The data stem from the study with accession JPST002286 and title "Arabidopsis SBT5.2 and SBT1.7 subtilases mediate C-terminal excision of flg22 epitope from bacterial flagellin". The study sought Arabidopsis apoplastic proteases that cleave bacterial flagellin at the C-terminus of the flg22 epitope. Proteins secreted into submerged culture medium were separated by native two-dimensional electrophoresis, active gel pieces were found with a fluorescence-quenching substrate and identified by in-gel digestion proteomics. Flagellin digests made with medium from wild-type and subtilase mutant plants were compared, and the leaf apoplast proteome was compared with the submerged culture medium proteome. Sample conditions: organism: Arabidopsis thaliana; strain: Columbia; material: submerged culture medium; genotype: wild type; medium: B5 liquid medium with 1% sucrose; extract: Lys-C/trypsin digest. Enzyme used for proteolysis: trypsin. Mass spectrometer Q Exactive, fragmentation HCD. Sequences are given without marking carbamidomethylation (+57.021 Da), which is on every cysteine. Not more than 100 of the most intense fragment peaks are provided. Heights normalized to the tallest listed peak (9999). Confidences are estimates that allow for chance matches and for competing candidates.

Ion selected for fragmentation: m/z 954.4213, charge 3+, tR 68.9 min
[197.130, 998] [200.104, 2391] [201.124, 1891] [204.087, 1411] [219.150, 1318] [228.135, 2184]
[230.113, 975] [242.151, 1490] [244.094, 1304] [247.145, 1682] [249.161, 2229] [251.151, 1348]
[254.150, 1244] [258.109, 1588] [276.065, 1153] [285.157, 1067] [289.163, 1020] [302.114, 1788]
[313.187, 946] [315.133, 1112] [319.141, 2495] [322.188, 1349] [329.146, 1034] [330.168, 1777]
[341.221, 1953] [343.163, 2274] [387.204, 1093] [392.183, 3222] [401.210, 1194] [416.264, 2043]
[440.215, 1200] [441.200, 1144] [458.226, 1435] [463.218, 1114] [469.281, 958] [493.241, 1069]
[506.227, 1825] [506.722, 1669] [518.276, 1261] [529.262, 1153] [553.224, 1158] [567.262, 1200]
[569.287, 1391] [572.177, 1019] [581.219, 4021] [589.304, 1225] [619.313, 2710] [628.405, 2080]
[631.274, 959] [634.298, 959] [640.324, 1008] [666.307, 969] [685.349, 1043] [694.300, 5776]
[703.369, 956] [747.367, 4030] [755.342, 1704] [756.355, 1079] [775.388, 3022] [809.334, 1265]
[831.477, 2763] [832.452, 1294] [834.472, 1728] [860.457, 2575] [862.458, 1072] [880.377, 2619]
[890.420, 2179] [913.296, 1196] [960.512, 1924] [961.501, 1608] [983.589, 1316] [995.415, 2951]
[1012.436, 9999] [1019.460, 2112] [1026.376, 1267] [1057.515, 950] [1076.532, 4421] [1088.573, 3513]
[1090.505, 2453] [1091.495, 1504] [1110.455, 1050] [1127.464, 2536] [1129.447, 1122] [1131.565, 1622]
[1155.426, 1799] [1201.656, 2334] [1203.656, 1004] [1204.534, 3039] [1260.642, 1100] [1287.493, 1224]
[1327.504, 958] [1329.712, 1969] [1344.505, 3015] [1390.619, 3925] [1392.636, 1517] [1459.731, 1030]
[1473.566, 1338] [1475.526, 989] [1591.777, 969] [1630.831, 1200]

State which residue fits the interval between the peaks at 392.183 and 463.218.
Gap: 71.035 | Match: alanine (A) | Residue mass: 71.037

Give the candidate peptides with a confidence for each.
IYDAGVQITDIAQEGCDPCDAHIWN
How sure: very strong
Not ruled out: none

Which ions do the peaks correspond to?
228.135: int AGV
244.094: int DAG
249.161: a2
285.157: int GVQ
302.114: y2-17
313.187: int IAQ
315.133: int QEG
319.141: y2
322.188: int AHI
329.146: int AQE
330.168: int ITD
341.221: int VQI
343.163: int DAGV
392.183: b3
458.226: int QITD
463.218: b4
506.722: y8(2+)
569.287: y4
581.219: int PCDAH
619.313: b6
640.324: y5
694.300: int PCDAHI
747.367: b7
860.457: b8
961.501: b9
995.415: y8-17
1012.436: y8
1076.532: b10
1127.464: y9
1260.642: b12
1287.493: y10
1344.505: y11
1473.566: y12

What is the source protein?
Expansin-like A1 (EXLA1, Q9LZT4, Arabidopsis thaliana), residues 241 to 265; number of other genes with the same peptide: 2.

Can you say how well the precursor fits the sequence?
The computed m/z is 954.4217; the error is therefore -0.4 ppm.

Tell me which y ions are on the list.
y2, y4, y5, y8, y9, y10, y11 and y12.

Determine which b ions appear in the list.
b3, b4, b6, b7, b8, b9, b10 and b12.